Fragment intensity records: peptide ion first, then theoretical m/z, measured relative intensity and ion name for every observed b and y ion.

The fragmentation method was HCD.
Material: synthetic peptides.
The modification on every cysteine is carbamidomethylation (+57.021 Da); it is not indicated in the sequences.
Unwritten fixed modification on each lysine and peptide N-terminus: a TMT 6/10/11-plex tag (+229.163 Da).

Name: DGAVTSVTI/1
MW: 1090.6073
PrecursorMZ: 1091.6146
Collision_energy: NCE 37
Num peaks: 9
233.150 2 y2
345.197 100 b1
402.219 11 b2
473.256 35 b3
572.324 26 b4
673.372 13 b5
760.404 22 b6
859.472 7 b7
960.520 2 b8

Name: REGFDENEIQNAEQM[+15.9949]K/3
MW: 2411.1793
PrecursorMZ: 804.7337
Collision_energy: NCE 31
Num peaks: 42
258.161 3 b2++
262.159 2 y2++
326.189 5 y3++
360.206 1 b4++
376.276 29 y1
386.271 4 b1
390.710 1 y4++
417.719 75 b5++
426.228 3 y5++
482.240 14 b6++
483.250 4 y6++
515.314 2 b2
523.311 22 y2
539.262 11 b7++
547.279 6 y7++
603.783 100 b8++
651.370 34 y3
660.325 61 b9++
719.404 2 b4
724.354 84 b10++
725.364 6 y10++
780.412 34 y4
781.376 80 b11++
816.894 54 b12++
834.431 14 b5
851.449 23 y5
881.416 59 b13++
945.445 25 b14++
963.473 4 b6
965.492 33 y6
1018.963 5 b15++
1077.516 9 b7
1093.551 24 y7
1206.559 31 b8
1319.643 22 b9
1335.678 2 y9
1447.702 12 b10
1449.720 4 y10
1561.744 6 b11
1578.763 8 y11
1632.781 4 b12
1761.824 3 b13

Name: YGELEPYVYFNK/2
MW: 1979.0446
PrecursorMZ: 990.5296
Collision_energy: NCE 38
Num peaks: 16
376.276 28 y1
393.234 25 b1
450.255 19 b2
490.319 32 y2
579.298 88 b3
637.387 33 y3
692.382 44 b4
800.450 45 y4
821.424 100 b5
899.519 14 y5
918.477 9 b6
1081.540 27 b7
1159.635 42 y7
1180.609 15 b8
1288.677 5 y8
1343.672 5 b9

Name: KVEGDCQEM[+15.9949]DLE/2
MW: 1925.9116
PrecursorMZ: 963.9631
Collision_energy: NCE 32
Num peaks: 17
148.060 3 y1
261.145 7 y2
523.207 3 y4
574.313 10 b6++
587.428 17 b1
638.342 34 b7++
686.497 8 b2
702.863 86 b8++
776.381 17 b9++
815.539 15 b3
833.894 100 b10++
872.561 3 b4
890.437 14 b11++
987.588 22 b5
1147.618 5 b6
1275.677 7 b7
1404.719 5 b8

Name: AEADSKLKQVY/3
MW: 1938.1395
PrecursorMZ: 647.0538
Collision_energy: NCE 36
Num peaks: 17
182.081 2 y1
301.207 14 b1
409.208 2 y3
430.250 20 b2
501.287 6 b3
530.806 12 b6++
587.348 12 b7++
616.314 81 b4
618.908 3 y6++
662.424 100 y7++
719.937 6 y8++
755.456 13 y9++
765.977 4 b8++
766.466 19 y4
819.977 18 y10++
830.006 3 b9++
879.550 13 y5

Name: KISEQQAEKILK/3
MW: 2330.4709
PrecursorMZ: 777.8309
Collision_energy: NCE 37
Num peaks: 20
376.276 88 y1
480.355 45 y4++
489.360 81 y2
522.826 16 b5++
544.876 25 y5++
580.394 27 y6++
586.856 22 b6++
587.428 61 b1
602.444 32 y3
644.424 20 y7++
686.895 27 b8++
700.512 22 b2
708.453 33 y8++
816.490 41 y10++
865.524 100 b9++
873.032 29 y11++
916.587 27 b4
922.066 28 b10++
1044.645 28 b5
1159.781 16 y6

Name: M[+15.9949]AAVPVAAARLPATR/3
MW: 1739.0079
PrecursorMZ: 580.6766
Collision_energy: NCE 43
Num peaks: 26
175.119 100 y1
222.632 3 y4++
276.167 6 y2
347.204 4 y3
357.224 4 y6++
377.206 8 b1
392.743 3 y7++
444.257 45 y4
448.243 14 b2
463.780 5 y9++
513.314 3 y10++
519.280 23 b3
557.341 23 y5
561.841 44 y11++
592.345 2 b10++
611.375 9 y12++
618.348 24 b4
646.893 14 y13++
682.412 32 y14++
697.413 2 b12++
784.479 1 y7
814.469 1 b6
855.516 1 y8
926.553 2 y9
1025.621 1 y10
1122.674 11 y11

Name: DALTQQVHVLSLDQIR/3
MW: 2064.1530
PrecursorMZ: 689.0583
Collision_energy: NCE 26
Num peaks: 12
416.262 17 y3
540.812 50 y9++
561.809 100 b8++
611.343 83 b9++
667.885 33 b10++
731.405 33 y6
825.457 33 b13++
844.489 67 y7
886.483 17 b6
943.557 33 y8
985.552 33 b7
1080.616 33 y9

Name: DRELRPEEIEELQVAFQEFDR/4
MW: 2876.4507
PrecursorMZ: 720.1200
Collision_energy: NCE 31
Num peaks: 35
175.119 16 y1
219.111 4 y3++
290.146 4 y2
345.197 1 b1
347.661 4 y5++
418.893 1 b8+++
421.196 10 y6++
437.214 15 y3
456.714 3 y7++
499.602 5 b10+++
506.248 1 y8++
542.616 33 b11+++
563.314 3 b7++
566.257 32 y4
580.311 27 b12+++
622.997 92 b13+++
627.836 3 b8++
630.341 1 b3
656.020 18 b14+++
679.699 8 b15+++
684.378 3 b9++
694.315 42 y5
748.899 10 b10++
813.420 55 b11++
814.422 30 b18+++
841.384 78 y6
869.962 58 b12++
899.526 1 b5
912.421 81 y7
933.992 100 b13++
983.526 16 b14++
1011.489 38 y8
1019.044 21 b15++
1092.578 3 b16++
1139.548 7 y9

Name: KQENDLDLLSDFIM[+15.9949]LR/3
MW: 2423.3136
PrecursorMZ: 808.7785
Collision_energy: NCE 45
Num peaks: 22
175.119 29 y1
288.203 10 y2
294.218 6 b1++
358.247 6 b2++
422.768 11 b3++
479.790 10 b4++
537.303 70 b5++
548.323 2 y4
587.428 6 b1
593.845 8 b6++
651.359 100 b7++
695.391 2 y5
707.901 15 b8++
715.487 2 b2
764.443 4 b9++
844.529 3 b3
865.472 7 b11++
897.450 1 y7
958.572 2 b4
1073.599 8 b5
1186.683 1 b6
1301.710 6 b7

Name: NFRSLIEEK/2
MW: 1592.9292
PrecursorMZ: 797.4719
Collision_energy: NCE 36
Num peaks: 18
344.213 26 b1
376.276 100 y1
491.282 18 b2
505.318 60 y2
545.316 9 b7++
552.335 5 y7++
609.838 7 b8++
625.869 19 y8++
634.361 40 y3
647.383 34 b3
734.415 41 b4
747.445 23 y4
847.499 11 b5
860.529 18 y5
947.561 44 y6
960.583 11 b6
1089.625 36 b7
1218.668 38 b8

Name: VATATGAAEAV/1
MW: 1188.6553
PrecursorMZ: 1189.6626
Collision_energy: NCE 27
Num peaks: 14
329.239 23 b1
400.276 24 b2
501.323 28 b3
572.361 42 b4
618.309 3 y7
673.408 52 b5
689.346 1 y8
730.430 27 b6
790.394 3 y9
801.467 73 b7
861.431 5 y10
872.504 70 b8
1001.547 100 b9
1072.584 76 b10

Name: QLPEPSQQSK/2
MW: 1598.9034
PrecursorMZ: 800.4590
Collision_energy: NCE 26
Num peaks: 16
358.229 41 b1
376.276 9 y1
463.308 8 y2
471.313 89 b2
565.306 5 y8++
591.366 7 y3
621.848 11 y9++
697.408 30 b4
719.425 4 y4
903.510 39 y6
1009.552 4 b7
1032.552 4 y7
1129.605 100 y8
1137.610 4 b8
1224.642 3 b9
1242.689 23 y9

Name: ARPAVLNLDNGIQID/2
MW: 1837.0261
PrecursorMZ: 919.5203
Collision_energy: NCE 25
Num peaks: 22
134.045 2 y1
247.129 2 y2
301.207 1 b1
375.187 8 y3
457.308 3 b2
590.356 20 b9++
647.377 3 b10++
659.336 4 y6
675.888 12 b11++
724.467 3 b5
732.430 26 b12++
796.460 100 b13++
837.551 2 b6
853.002 65 b14++
887.447 2 y8
951.594 2 b7
1064.678 3 b8
1179.705 9 b9
1293.748 3 b10
1350.769 2 b11
1463.853 11 b12
1591.912 2 b13